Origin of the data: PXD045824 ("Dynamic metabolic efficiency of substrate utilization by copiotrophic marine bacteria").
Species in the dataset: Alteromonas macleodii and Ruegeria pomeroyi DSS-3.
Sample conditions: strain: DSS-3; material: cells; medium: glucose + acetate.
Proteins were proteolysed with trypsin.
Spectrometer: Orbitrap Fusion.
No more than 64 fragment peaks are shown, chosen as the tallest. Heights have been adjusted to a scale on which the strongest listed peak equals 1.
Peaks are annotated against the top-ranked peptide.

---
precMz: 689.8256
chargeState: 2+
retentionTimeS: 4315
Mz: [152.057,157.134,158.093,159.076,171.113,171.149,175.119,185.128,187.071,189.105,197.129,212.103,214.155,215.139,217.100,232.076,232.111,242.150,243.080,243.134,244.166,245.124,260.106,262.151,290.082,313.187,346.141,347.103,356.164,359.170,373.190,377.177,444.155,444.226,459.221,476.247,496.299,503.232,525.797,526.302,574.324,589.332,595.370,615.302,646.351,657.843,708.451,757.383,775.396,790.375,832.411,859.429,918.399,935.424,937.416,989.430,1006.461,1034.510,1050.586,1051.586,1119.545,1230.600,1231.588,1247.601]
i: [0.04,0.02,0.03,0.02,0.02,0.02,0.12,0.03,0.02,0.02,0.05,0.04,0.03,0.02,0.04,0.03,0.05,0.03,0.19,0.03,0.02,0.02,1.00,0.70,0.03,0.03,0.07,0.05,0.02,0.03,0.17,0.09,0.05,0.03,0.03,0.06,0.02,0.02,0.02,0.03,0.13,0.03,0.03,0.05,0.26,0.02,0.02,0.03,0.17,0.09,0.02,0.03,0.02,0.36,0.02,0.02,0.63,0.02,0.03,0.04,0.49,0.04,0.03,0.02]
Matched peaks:
- internal-IA-CO, 157.134
- y1-NH3, 158.093
- internal-EG-CO, 159.076
- internal-GL, 171.113
- y1, 175.119
- internal-IA, 185.128
- internal-EG, 187.071
- internal-QI-CO, 214.155
- internal-AC[Carbamidomethyl], 232.076
- a2, 232.111
- internal-QI, 242.150
- b2-NH3, 243.080
- y2-NH3, 245.124
- b2, 260.106
- y2, 262.151
- internal-C[Carbamidomethyl]E, 290.082
- internal-QIA, 313.187
- internal-C[Carbamidomethyl]EG, 347.103
- b3-NH3, 356.164
- y3-H2O, 359.170
- b3, 373.190
- y3, 377.177
- b4, 444.226
- y4-NH3, 459.221
- y4, 476.247
- y5, 589.332
- y11-H2O 2+, 615.302
- y6, 646.351
- y7-H2O, 757.383
- y7, 775.396
- y8-NH3, 918.399
- y8, 935.424
- y9-NH3, 989.430
- y9, 1006.461
- y10, 1119.545
- y11, 1247.601
Assignment: MQIAC[Carbamidomethyl]EGLVDSR (99%)
Explained intensity: 83% | Backbone bonds with an ion: 11 of 11 | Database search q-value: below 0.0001 | From protein: Transcriptional regulator, AraC family (SPO0258, Q5LX50) | Location: 267-278 | Precursor neutral mass: 1377.637 Da